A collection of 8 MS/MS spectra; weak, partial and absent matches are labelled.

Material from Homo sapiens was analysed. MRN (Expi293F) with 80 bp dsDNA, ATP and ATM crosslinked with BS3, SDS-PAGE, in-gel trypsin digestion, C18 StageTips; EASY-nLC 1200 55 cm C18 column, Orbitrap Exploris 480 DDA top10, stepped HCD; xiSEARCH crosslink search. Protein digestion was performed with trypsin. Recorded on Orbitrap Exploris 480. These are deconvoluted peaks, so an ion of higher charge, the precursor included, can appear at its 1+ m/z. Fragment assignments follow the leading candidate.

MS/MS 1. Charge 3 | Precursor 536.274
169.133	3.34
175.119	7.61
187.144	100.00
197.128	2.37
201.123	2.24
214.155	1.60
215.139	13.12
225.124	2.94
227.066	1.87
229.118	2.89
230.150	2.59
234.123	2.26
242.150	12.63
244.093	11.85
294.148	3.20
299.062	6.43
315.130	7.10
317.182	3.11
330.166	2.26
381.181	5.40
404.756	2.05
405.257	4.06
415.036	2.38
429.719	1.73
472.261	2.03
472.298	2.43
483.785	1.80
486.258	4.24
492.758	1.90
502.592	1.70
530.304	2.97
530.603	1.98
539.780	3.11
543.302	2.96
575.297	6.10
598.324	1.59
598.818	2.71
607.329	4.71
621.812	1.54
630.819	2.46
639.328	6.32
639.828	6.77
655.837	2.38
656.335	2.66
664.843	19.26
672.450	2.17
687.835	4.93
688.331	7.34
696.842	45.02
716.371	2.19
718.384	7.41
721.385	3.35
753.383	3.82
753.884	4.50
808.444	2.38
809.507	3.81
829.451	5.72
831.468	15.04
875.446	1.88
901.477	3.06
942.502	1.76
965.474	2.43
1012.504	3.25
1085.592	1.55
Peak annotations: y7+ = 965.47 | y8++ +I = 539.78 | y9++ +A = 575.30 | y10++ +Q = 639.33 | y11++ +D = 696.84 | y12++ +L = 753.38 | y12+++ = 502.59 | b2+ +TL = 215.14 | b3+ +D = 330.17 | b8+ = 901.48 | b10++ +FH[Carbamidomethyl] = 621.81 | y10-NH3++ = 630.82 | y11-H2O++ = 687.84 | b2-H2O+ = 197.13 | b11-H2O++ = 656.34 | a2+ = 187.14 | precursor-NH3+++ = 530.60 | LD-CO internal = 201.12 | LD internal = 229.12 | DQ internal = 244.09 | DQA internal = 315.13 | y10++ isotope = 639.83 | y11-H2O++ isotope = 688.33 | y12++ isotope = 753.88
Top hit: TLDQAIMKFH[Carbamidomethyl]SMK, tentative; TLDQAIM[Carbamidomethyl]KFHSMK, doubtful; TLDQAIMK[Carbamidomethyl]FHSMK, doubtful; TLDQAIMKFHSM[Carbamidomethyl]K, doubtful

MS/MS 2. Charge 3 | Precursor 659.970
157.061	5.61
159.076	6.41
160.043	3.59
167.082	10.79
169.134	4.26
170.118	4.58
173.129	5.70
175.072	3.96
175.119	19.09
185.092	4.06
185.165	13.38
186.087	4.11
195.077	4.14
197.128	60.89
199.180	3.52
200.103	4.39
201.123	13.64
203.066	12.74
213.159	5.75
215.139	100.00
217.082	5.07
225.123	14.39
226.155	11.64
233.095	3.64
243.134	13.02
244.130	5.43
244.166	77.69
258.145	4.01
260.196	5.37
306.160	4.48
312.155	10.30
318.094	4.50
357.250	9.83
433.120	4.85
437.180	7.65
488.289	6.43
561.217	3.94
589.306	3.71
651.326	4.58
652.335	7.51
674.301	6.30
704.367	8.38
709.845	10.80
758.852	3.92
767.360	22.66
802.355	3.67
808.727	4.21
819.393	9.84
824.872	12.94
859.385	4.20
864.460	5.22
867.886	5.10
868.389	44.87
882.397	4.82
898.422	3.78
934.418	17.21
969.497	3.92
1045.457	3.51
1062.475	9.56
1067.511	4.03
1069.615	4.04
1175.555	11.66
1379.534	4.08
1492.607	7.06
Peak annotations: y2+ +PK = 244.17 | y3+ +L = 357.25 | y4+ +M = 488.29 | y6+ +SE = 704.37 | y7+ +D = 819.39 | y8+ +D = 934.42 | y9+ +Q = 1062.48 | y10+ +L = 1175.56 | y11++ +K = 652.34 | y12++ +D = 709.85 | y13++ +N[Deamidated] = 767.36 | y14++ +N[Deamidated] = 824.87 | y15++ +S = 868.39 | b2+ +EI = 243.13 | y2-H2O+ = 226.16 | y9-NH3+ = 1045.46 | y13-NH3++ = 758.85 | y15-H2O++ = 859.39 | b2-H2O+ = 225.12 | b3-H2O+ = 312.16 | b8-H2O+ = 898.42 | a2+ = 215.14 | IS-CO internal = 173.13 | SN[Deamidated]-CO internal = 175.07 | IS internal = 201.12 | SN[Deamidated] internal = 203.07 | SE internal = 217.08 | DK internal = 244.13 | SN[Deamidated]N[Deamidated] internal = 318.09 | SN[Deamidated]N[Deamidated]D internal = 433.12
Top hit: EISN[Deamidated]N[Deamidated]DKLQDDSEMLPK, confident
Mods: deamidation on N4 and deamidation on N5 | Calculated mass: 1976.8885 Da

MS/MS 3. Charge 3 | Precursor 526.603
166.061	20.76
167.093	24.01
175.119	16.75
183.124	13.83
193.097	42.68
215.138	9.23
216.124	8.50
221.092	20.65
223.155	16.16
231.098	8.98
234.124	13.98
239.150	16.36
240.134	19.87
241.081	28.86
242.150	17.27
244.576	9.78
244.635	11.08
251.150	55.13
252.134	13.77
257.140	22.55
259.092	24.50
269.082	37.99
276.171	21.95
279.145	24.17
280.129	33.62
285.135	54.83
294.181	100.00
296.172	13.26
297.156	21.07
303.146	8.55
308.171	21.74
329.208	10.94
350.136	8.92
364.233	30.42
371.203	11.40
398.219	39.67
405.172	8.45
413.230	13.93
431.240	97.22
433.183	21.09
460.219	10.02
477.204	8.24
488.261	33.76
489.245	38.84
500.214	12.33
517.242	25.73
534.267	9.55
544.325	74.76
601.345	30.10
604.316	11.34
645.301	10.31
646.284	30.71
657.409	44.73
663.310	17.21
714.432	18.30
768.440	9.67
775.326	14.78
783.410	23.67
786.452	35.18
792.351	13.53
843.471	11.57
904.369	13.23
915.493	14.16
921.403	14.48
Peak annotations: y2+ +FK = 294.18 | y3+ +H = 431.24 | y3++ = 216.12 | y4+ +I = 544.33 | y5+ +I = 657.41 | y5++ = 329.21 | y6+ +E = 786.45 | y7+ +E = 915.49 | b3+ +QK[Carbamidomethyl]G = 371.20 | b4+ +Y = 534.27 | b5+ +E = 663.31 | b6+ +E = 792.35 | b7+ +E = 921.40 | y2-H2O+ = 276.17 | y3-H2O+ = 413.23 | y6-H2O+ = 768.44 | b2-H2O+ = 296.17 | b2-NH3+ = 297.16 | b4-NH3+ = 517.24 | b5-H2O+ = 645.30 | b5-NH3+ = 646.28 | b6-NH3+ = 775.33 | b7-NH3+ = 904.37 | GYE internal = 350.14 | IIH internal = 364.23 | IHF internal = 398.22
Top hit: QK[Carbamidomethyl]GYEEEIIHFK, tentative; [Carbamidomethyl]-QKGYEEEIIHFK, doubtful; QKGYE[Carbamidomethyl]EEIIHFK, doubtful

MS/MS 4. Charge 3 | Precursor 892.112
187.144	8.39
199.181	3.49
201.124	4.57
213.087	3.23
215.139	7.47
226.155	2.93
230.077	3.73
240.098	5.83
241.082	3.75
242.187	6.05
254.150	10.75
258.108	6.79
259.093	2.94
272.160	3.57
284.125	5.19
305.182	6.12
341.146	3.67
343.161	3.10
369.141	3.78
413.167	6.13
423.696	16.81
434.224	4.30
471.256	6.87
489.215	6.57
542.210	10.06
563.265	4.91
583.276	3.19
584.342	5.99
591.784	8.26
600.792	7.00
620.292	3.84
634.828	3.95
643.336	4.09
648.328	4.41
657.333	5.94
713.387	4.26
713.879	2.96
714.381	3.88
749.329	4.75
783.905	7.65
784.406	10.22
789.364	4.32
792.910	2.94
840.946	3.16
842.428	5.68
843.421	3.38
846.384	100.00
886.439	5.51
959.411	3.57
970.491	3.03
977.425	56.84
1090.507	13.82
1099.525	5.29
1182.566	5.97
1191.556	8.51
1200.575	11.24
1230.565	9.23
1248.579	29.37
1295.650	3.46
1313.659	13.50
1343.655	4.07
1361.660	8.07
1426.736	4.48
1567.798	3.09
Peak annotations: y3+ +SAK = 305.18 | y4+ +E = 434.22 | y5+ +E = 563.27 | y6+ +E[Carbamidomethyl] = 749.33 | y7+ +P = 846.38 | y7++ = 423.70 | y8+ +M = 977.43 | y8++ = 489.22 | y9+ +I = 1090.51 | y10+ +T = 1191.56 | y11+ +G = 1248.58 | y12+ +L = 1361.66 | b2+ +LK = 242.19 | b4+ +ND = 471.26 | b5+ +I = 584.34 | b6+ +E = 713.39 | b7+ +E = 842.43 | b8+ +Q = 970.49 | b9+ +E = 1099.53 | b10+ +T = 1200.58 | b10++ = 600.79 | b11+ +L = 1313.66 | b11++ = 657.33 | b12+ +L = 1426.74 | b12++ = 713.88 | b14++ +GT = 792.91 | y2-NH3+ = 201.12 | y8-H2O+ = 959.41 | y11-H2O+ = 1230.57 | y12-H2O+ = 1343.66 | b10-H2O+ = 1182.57 | b10-H2O++ = 591.78 | b11-H2O+ = 1295.65 | b11-H2O++ = 648.33 | b14-NH3+ = 1567.80 | b14-H2O++ = 783.91 | b15-NH3++ = 840.95 | precursor-NH3+++ = 886.44 | TL-CO internal = 187.14 | TL internal = 215.14 | ND internal = 230.08 | EQ-H2O internal = 240.10 | EE-H2O internal = 241.08 | LGT-H2O internal = 254.15 | EQ internal = 258.11 | EE internal = 259.09 | LGT internal = 272.16 | PE[Carbamidomethyl] internal = 284.13 | NDI internal = 343.16 | PE[Carbamidomethyl]E internal = 413.17 | PE[Carbamidomethyl]EE internal = 542.21 | b12++ isotope = 714.38 | b14-H2O++ isotope = 784.41
Top hit: LKNDIEEQETLLGTIMPE[Carbamidomethyl]EESAK, tentative; LKNDIEEQETLLGTIMPEE[Carbamidomethyl]ESAK, doubtful

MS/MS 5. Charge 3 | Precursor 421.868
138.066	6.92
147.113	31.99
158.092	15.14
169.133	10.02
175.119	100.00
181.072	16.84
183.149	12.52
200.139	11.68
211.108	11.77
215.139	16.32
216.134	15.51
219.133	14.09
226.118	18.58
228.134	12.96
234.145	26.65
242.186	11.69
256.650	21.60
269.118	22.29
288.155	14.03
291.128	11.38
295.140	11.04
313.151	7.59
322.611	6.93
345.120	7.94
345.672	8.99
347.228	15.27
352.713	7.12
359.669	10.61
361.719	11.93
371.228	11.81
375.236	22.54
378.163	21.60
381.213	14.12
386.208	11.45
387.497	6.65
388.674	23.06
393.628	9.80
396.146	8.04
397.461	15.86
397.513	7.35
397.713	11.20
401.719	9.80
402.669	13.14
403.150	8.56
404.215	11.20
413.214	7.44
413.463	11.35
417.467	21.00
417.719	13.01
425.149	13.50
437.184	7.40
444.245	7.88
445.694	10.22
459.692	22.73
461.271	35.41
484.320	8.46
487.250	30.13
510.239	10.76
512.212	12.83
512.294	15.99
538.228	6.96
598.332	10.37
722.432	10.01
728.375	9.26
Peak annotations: y1+ +K = 147.11 | y2+ +S = 234.15 | y3+ +L = 347.23 | y4+ +N = 461.27 | y5+ +H = 598.33 | b2+ +LK = 242.19 | b4++ +E[Cation:Fe]I = 269.12 | y2-H2O+ = 216.13 | y4-NH3+ = 444.25 | a3+ = 396.15
Top hit: LKEIEHNLSK with an iron(III) ion in place of three protons (+52.911 Da) (unlocalised), fairly confident

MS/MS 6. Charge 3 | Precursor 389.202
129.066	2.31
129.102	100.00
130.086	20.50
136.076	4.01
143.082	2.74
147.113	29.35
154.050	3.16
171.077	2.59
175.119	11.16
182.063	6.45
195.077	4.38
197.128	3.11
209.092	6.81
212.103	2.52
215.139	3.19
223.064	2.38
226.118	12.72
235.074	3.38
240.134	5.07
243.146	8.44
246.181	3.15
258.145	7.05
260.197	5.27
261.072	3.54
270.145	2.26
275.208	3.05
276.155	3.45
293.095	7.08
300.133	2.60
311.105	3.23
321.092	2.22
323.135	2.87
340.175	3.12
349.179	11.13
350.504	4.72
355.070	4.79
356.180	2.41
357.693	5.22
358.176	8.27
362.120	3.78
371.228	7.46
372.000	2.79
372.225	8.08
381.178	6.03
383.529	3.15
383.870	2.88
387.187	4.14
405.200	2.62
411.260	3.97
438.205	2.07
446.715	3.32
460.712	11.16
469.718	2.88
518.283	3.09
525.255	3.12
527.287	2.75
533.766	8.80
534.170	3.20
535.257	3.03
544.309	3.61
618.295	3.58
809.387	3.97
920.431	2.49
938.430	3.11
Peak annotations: y1+ +K = 147.11 | y2+ +L = 260.20 | y3+ +E[Dehydrated] = 371.23 | y6+ +YQM[Oxidation] = 809.39 | y6++ = 405.20 | y7+ +E = 938.43 | y7++ = 469.72 | y8++ +K = 533.77 | y8+++ = 356.18 | y1-H2O+ = 129.10 | y1-NH3+ = 130.09 | y7-H2O++ = 460.71 | y8-NH3++ = 525.26 | precursor-NH3+++ = 383.53 | immonium Y = 136.08
Top hit: VKEYQM[Oxidation]E[Dehydrated]LK, fairly confident
Mods: oxidation on M6 and dehydration on E7 | Calculated mass: 1164.5849 Da

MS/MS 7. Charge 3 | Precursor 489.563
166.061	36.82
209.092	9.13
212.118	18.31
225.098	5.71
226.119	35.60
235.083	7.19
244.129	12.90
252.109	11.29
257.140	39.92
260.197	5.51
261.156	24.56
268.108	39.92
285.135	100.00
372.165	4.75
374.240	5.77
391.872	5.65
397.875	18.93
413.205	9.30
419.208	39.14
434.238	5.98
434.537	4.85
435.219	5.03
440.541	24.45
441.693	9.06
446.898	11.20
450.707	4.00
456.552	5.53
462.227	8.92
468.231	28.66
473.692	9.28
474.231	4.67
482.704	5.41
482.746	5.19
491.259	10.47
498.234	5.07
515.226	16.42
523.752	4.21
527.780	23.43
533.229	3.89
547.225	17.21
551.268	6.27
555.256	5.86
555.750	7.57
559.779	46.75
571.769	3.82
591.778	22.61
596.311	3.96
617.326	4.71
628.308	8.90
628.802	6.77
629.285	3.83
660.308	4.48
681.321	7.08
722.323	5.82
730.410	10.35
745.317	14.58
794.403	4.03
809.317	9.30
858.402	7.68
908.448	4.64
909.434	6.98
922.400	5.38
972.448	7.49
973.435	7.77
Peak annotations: y2+ +NK = 261.16 | y3+ +I = 374.24 | y7++ = 482.75 | y9++ +SM = 591.78 | y10++ +H = 660.31 | y10+++ = 440.54 | b2+ +FH = 285.14 | b3+ +S = 372.17 | b4++ +M = 252.11 | b7++ +K[Carbamidomethyl]M[Oxidation]E = 482.70 | b8++ +E = 547.23 | y2-NH3+ = 244.13 | y7-NH3++ = 474.23 | y9-CH4SO++ = 559.78 | y10-CH4SO++ = 628.31 | a2+ = 257.14 | precursor-CH4SO+++ = 468.23
Top hit: FHSMK[Carbamidomethyl]M[Oxidation]EEINK, tentative; FHSM[Carbamidomethyl]KM[Oxidation]EEINK, doubtful; FHSMKM[Oxidation]E[Carbamidomethyl]EINK, doubtful; FHSM[Oxidation]K[Carbamidomethyl]MEEINK, doubtful

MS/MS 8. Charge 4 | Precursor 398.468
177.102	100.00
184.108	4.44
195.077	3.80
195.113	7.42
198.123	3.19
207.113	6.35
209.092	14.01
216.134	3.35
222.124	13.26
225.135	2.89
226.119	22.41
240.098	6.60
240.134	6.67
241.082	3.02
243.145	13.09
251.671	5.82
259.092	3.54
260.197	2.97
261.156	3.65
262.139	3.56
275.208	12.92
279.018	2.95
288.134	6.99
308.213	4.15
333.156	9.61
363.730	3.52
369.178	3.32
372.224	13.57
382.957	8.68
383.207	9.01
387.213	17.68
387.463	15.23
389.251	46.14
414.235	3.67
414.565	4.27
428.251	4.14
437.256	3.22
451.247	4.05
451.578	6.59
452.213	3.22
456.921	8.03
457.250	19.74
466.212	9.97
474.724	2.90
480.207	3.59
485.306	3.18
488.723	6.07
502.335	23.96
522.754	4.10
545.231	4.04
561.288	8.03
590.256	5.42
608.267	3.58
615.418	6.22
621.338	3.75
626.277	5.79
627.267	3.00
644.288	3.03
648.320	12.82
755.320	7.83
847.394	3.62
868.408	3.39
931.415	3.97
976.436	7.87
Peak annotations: y2+ +KK = 275.21 | y3+ +N = 389.25 | y4+ +I = 502.34 | y4++ = 251.67 | y5+ +L = 615.42 | y5++ = 308.21 | y7++ +EE = 437.26 | b2+ +[Carbamidomethyl]-FQ = 333.16 | b4+ +QE = 590.26 | b6+ +KE = 847.39 | b7+ +E = 976.44 | b7++ = 488.72 | y3-NH3+ = 372.22 | y4-NH3+ = 485.31 | y6-H2O++ = 363.73 | y7-H2O++ = 428.25 | y10-NH3++ = 621.34 | b7-NH3++ = 480.21 | a1+ = 177.10 | EE-H2O internal = 241.08 | NK internal = 243.15 | EE internal = 259.09
Top hit: [Carbamidomethyl]-FQQEKEELINKK, leaning